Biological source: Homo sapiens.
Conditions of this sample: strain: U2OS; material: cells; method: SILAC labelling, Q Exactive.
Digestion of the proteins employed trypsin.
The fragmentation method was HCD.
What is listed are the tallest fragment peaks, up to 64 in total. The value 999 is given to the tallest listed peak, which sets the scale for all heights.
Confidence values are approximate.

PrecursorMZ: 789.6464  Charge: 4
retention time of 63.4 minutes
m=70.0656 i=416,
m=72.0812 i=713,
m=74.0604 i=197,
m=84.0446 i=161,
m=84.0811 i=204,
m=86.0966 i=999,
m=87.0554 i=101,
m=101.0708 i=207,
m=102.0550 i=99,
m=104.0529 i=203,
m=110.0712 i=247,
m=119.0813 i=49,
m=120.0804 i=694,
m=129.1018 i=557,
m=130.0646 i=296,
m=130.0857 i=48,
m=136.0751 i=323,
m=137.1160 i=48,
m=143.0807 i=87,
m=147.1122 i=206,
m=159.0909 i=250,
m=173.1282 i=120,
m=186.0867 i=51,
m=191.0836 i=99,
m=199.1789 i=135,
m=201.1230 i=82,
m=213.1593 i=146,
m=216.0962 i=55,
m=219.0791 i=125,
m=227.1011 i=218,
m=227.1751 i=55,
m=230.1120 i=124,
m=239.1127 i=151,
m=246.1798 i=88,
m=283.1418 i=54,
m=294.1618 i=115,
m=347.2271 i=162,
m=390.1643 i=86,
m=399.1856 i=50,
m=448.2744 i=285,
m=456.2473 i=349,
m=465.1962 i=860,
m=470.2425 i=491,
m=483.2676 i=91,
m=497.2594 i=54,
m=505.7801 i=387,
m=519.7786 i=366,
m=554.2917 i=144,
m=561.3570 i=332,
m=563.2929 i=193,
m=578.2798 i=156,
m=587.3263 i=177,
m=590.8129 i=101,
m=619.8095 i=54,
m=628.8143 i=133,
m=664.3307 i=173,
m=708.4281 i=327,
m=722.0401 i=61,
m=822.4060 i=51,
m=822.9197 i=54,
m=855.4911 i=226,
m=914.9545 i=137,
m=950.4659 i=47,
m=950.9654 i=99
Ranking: {"LKHYGPGWVSMANAGKDTN(+0.98)GSQFFITTVK": 0.75, "LKHYGPGWVSMANAGKDTNGSQ(+0.98)FFITTVK": 0.10}
The peaks do not settle the modification site.
Protein match: Peptidyl-prolyl cis-trans isomerase B (PPIB, P23284); Residues: 130-158
Peak assignments for the leading candidate:
y1 147.11
y1²⁺ 74.06
y2 246.18
y3 347.23
y4 448.27
y5 561.36
y6 708.43
y7 855.49
y15²⁺ 822.41
y17²⁺ 914.95
y18²⁺ 950.47
b8²⁺ 470.24
b9²⁺ 519.78
b10²⁺ 563.29
b11²⁺ 628.81
b12²⁺ 664.33
y1-H2O 129.10
y1-NH3 130.09
b10-H2O²⁺ 554.29
b11-H2O²⁺ 619.81
int(TV-CO) 173.13
int(AN) 186.09
int(SM-CO) 191.08
int(TV) 201.12
int(SQ) 216.10
int(SM) 219.08
imm P 70.07
imm V 72.08
imm Q-NH3 84.04
imm K-NH3 84.08
imm L/I 86.10
imm N 87.06
imm Q 101.07
imm M 104.05
imm H 110.07
imm F 120.08
imm Y 136.08
imm W 159.09
y18²⁺ M+1 950.97